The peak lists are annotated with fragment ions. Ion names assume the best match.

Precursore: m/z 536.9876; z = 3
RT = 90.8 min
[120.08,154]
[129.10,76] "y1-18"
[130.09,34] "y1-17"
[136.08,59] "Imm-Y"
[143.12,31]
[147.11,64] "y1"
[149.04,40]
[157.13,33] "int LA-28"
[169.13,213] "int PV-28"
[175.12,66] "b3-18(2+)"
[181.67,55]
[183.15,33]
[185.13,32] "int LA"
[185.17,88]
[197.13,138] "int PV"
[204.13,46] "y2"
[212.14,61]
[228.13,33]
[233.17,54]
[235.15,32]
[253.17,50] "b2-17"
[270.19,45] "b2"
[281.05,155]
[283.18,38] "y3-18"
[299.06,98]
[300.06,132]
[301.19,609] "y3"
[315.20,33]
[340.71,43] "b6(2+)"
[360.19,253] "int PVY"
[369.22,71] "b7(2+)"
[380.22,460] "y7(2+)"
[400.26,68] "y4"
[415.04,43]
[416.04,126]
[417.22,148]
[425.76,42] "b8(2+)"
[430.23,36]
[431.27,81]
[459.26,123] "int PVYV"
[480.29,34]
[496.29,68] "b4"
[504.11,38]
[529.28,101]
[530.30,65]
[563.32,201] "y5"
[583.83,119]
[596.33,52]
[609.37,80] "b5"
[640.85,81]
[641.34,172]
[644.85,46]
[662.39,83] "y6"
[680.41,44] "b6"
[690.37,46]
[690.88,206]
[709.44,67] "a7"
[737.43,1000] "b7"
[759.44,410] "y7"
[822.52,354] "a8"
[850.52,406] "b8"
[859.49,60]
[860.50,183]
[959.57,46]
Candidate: LRPELAGLPVYVPGK 0.99
Modified residues: none | Theoretical neutral mass: 1607.9399 Da | Mass error: +0.7 ppm | Protein: Aromatic amino acid aminotransferase (pat, P9WML5) | Residues: 5-19 | Organism: Mycobacterium tuberculosis

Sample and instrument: The analysed material came from Mycobacterium tuberculosis H37Rv. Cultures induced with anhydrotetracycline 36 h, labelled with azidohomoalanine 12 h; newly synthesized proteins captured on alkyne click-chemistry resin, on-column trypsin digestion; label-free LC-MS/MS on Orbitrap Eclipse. Digestion of the proteins employed trypsin. Mass spectrometer used: Orbitrap Eclipse.